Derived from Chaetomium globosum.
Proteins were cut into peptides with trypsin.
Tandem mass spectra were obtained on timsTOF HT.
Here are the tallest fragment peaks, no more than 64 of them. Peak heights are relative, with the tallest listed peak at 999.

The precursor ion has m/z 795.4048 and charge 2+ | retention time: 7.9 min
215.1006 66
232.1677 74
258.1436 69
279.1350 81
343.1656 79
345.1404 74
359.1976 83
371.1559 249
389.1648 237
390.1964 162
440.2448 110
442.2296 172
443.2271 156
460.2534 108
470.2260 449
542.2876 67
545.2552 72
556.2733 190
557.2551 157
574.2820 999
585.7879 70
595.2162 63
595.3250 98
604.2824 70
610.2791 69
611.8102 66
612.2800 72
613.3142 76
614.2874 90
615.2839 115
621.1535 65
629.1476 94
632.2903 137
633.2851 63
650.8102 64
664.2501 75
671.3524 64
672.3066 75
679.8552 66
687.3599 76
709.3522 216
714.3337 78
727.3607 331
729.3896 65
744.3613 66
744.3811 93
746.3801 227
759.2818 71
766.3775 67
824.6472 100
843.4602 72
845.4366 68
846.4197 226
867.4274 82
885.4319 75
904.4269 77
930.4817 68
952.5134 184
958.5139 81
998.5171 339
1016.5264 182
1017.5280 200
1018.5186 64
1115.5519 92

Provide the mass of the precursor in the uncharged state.
1588.795 Da, the result of (m/z minus 1.00728) times 2.

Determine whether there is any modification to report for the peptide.
None to report.

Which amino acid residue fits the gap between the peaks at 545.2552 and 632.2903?
A residue mass of 87.0320, that of serine (S), matches the observed gap of 87.0351.

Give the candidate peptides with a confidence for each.
DTATVGSITGLPSGTVN 99%

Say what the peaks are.
215.1006 y2-NH3, 258.1436 internal TVG, 371.1559 b4-H2O, 389.1648 b4, 390.1964 y4, 442.2296 internal PSGTV, 470.2260 b5-H2O, 545.2552 b6, 556.2733 y6-H2O, 557.2551 y6-NH3, 574.2820 y6, 614.2874 b7-H2O, 632.2903 b7, 687.3599 y7, 727.3607 b8-H2O, 744.3811 y8, 845.4366 y9, 846.4197 b9, 885.4319 b10-H2O, 958.5139 y10, 998.5171 b11-H2O, 1016.5264 b11, 1017.5280 b11 isotope

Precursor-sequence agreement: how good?
Theory gives m/z 795.4045; the error is then +0.4 ppm.

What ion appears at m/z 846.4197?
It is b9 at m/z 846.4197: the first 9 residues (DTATVGSIT), charge 1+.

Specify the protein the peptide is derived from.
Uncharacterized protein (CHGG_08395, Q2GUF9), residues 322 to 338.

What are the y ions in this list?
y4, y6, y7, y8, y9 and y10.